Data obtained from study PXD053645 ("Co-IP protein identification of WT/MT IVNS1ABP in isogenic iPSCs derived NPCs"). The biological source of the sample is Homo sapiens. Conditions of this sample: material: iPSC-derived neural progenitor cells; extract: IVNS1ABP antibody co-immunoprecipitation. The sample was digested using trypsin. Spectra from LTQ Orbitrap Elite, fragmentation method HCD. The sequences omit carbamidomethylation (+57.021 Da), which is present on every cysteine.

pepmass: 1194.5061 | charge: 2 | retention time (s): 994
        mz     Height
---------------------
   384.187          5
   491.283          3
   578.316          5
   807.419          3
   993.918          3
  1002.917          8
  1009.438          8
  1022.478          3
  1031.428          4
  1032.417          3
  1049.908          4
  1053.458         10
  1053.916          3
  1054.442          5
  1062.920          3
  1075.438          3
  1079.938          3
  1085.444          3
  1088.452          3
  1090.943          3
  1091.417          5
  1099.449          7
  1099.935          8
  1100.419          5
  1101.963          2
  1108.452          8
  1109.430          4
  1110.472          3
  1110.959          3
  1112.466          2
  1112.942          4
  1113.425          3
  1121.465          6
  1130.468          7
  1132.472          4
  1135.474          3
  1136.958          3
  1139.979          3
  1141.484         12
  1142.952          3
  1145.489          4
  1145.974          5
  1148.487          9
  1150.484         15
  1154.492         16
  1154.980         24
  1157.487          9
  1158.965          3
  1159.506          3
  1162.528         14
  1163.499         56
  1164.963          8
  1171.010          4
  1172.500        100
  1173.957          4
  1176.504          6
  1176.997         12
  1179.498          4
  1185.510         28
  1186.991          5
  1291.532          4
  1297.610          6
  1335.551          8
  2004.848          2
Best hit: APNTPASGANGDGSMSQTQSGSTVK, carrying a calcium ion in place of two protons (+37.947 Da) at an undetermined site (possible, 40%) or other (possible, 60%)
Peak labels: 491.283 -> y(5); 578.316 -> y(6) +S; 807.419 -> y(8) +TQ; 1297.610 -> y(13); 2004.848 -> y(21); 1002.917 -> y(21) 2+; 1053.458 -> y(22) 2+ +T; 1110.472 -> y(23) 2+ +N; 1158.965 -> y(24) 2+ +P; 384.187 -> b(4); 1091.417 -> b(12); 993.918 -> y(21)-H2O 2+; 1101.963 -> y(23)-NH3 2+; 1150.484 -> y(24)-NH3 2+; 1185.510 -> precursor-H2O 2+